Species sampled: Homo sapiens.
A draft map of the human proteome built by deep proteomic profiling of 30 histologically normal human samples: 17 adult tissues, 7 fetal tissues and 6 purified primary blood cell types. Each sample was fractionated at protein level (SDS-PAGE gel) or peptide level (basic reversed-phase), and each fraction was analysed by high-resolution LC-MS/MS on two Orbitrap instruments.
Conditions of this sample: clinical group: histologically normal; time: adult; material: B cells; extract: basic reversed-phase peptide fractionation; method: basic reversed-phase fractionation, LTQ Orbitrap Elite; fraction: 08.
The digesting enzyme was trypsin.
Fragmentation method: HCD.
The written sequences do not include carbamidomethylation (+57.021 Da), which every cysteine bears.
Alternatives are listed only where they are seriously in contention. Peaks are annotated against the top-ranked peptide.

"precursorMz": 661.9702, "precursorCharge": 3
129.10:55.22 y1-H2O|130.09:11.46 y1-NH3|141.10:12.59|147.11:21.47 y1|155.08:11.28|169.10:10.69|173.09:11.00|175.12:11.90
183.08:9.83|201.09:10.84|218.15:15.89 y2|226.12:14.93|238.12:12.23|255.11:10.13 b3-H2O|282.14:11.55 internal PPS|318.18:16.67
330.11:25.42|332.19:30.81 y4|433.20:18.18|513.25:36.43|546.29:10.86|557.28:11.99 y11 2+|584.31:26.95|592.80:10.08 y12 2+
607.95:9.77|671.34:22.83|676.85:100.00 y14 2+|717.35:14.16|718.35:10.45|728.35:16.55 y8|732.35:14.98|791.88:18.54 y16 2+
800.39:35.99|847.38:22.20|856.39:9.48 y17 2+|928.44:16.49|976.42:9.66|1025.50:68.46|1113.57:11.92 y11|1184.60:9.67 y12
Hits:
1. GSQEDDPAATQRPPSN[Deamidated]GGAK | probable
Mods: deamidation on N16
Elemental formula: C79H126N26O34
Explained intensity: 43%
Protein match: Transcription factor 20 (TCF20, Q9UGU0)
Position in protein: 626-645
Protein's organism: Homo sapiens